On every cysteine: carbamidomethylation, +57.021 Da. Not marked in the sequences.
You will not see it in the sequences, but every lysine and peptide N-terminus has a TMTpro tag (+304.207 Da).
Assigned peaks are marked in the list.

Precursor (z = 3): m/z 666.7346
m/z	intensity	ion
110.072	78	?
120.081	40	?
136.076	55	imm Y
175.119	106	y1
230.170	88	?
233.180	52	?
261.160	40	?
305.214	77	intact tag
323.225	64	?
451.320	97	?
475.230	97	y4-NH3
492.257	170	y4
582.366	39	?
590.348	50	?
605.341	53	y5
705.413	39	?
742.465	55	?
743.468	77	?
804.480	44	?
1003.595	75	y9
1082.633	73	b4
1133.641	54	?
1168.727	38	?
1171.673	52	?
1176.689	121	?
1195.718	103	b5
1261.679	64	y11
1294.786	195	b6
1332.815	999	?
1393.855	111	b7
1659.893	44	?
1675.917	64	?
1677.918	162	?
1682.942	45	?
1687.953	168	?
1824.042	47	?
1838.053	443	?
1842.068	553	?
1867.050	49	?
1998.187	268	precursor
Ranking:
#1 KEESIVVIPGYR: 99%
Theoretical neutral mass: 1997.1807 Da
Matched intensity: 29%
Bonds covered: 8 of 11
Neutral mass: 1997.182 Da

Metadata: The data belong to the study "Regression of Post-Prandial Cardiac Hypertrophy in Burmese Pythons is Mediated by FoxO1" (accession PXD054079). Sample species: Python bivittatus. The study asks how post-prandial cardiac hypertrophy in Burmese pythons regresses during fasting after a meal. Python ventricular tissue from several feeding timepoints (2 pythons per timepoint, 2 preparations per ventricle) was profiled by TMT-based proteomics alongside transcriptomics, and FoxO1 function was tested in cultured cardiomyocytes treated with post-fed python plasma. Recorded for this sample: material: heart ventricle tissue; mixed: pooled feeding timepoints (TMT multiplex). The digesting enzyme was trypsin. The experiment used Q Exactive HF-X as its mass spectrometer. Multiply charged fragments may be listed at their singly charged m/z, since the data were charge-deconvoluted.